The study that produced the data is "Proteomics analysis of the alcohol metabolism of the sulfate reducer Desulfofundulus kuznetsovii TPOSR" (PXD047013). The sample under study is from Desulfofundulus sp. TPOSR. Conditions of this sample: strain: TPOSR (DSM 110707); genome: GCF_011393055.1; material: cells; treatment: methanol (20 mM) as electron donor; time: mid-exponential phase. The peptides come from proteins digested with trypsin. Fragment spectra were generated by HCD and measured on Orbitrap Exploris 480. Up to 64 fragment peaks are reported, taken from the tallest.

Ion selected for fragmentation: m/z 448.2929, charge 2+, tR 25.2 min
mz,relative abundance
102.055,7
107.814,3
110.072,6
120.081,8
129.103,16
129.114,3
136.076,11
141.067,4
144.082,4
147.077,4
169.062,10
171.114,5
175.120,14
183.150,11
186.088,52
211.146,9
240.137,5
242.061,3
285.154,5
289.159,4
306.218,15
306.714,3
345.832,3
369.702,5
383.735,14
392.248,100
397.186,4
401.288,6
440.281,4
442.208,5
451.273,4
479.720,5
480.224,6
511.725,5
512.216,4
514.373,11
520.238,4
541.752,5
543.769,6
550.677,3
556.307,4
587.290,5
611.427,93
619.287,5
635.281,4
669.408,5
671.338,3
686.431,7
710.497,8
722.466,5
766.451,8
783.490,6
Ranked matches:
1) ANVPLIIR (confidence 98%)
Modified residues: none; Formula: C41H74N12O10; Theoretical neutral mass: 894.5651 Da; Intensity explained: 39%; Backbone bonds with an ion: 5 of 7; From protein: NADH-quinone oxidoreductase subunit NuoF (nuoF, A0A6N7IMZ9); Protein positions: 380-387; Specificity: one end was not made by the enzyme; Order not fixed by the main ion series: A1-N2
Annotation: immonium R 129.114, b(2)-17 169.062, y(1) 175.120, b(2) 186.088, b(3) 285.154, y(5)^2 306.218, y(3) 401.288, y(4) 514.373, y(5) 611.427, y(6) 710.497